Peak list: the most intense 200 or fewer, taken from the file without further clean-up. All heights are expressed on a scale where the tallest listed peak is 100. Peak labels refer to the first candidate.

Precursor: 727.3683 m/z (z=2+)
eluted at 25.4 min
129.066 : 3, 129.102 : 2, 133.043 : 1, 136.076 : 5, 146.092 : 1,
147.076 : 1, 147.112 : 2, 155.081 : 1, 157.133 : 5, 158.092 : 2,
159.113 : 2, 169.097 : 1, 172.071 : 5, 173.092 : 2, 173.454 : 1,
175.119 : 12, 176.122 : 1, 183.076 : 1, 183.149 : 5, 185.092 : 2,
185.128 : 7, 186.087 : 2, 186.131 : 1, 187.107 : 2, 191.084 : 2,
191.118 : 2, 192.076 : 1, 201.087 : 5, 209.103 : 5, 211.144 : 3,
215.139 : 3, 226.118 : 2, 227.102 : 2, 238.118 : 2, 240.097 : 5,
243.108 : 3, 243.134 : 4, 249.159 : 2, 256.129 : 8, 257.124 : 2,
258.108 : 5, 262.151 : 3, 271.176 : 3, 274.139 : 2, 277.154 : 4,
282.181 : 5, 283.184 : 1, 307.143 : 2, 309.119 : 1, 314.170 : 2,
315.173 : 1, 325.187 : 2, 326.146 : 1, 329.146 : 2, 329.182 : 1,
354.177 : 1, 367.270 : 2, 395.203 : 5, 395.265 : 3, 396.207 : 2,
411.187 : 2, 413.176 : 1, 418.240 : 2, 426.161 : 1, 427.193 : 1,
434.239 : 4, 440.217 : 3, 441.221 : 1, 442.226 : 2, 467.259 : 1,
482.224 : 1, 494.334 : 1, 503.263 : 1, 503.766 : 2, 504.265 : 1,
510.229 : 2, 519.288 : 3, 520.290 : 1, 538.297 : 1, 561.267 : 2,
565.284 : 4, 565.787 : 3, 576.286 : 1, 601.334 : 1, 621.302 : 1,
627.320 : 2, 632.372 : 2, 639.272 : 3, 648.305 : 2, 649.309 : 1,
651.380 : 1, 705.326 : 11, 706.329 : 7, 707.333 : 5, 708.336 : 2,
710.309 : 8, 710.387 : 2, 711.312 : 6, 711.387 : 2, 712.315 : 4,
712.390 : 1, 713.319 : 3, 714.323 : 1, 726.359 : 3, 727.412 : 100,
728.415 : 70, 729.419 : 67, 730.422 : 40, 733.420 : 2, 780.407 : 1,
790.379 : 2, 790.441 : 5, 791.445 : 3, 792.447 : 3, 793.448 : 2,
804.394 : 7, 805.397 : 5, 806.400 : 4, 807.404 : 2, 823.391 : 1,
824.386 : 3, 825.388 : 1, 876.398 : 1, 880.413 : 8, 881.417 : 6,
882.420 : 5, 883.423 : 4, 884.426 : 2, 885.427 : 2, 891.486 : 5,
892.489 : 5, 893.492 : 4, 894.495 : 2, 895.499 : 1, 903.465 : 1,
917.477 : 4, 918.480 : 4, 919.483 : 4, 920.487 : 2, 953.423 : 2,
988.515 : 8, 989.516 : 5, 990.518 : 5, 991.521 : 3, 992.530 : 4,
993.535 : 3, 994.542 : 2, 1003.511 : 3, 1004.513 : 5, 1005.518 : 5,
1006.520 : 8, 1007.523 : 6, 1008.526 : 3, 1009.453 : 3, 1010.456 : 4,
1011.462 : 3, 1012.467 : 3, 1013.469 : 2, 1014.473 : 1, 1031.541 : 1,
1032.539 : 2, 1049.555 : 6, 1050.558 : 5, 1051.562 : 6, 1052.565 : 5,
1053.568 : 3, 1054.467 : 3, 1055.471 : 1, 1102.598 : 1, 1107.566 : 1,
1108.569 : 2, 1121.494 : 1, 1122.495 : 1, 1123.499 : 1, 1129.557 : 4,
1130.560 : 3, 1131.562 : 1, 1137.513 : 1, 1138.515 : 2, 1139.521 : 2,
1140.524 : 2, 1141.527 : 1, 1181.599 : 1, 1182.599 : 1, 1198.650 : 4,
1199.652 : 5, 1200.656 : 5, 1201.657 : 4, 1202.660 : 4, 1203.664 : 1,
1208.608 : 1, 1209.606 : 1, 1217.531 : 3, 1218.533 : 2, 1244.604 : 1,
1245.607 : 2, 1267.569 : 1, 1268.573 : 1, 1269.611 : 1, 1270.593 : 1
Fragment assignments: 175.119 is y1; 262.151 is y2; 418.240 is y4; 519.288 is y5; 632.372 is y6; 733.420 is y7; 790.441 is y8; 891.486 is y9; 992.530 is y10; 1049.555 is y11; 187.107 is b2; 274.139 is b3; 158.092 is y1-NH3; 1031.541 is y11-H2O; 1032.539 is y11-NH3; 169.097 is b2-H2O; 256.129 is b3-H2O; 159.113 is a2; 176.122 is y1 isotope; 520.290 is y5 isotope; 791.445 is y8 isotope; 792.447 is y8 2nd isotope; 793.448 is y8 3rd isotope; 892.489 is y9 isotope; 893.492 is y9 2nd isotope; 894.495 is y9 3rd isotope; 993.535 is y10 isotope; 994.542 is y10 2nd isotope; 1050.558 is y11 isotope; 1051.562 is y11 2nd isotope; 1052.565 is y11 3rd isotope
Plausible peptides:
- VSSMGTTGTITGVSR - very high, 99%
Modified residues: none
Formula: C58H104N18O23S
Monoisotopic mass: 1452.7242 Da
Error: -1.5 ppm
Share of listed intensity explained: 13%
Bond coverage: 12 of 14
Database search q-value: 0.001
Organism: Escherichia coli

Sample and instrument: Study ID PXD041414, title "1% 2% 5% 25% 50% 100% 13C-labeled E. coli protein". The sample was taken from Escherichia coli. The sample was digested using trypsin. Recorded with HCD fragmentation (instrument: Orbitrap Fusion).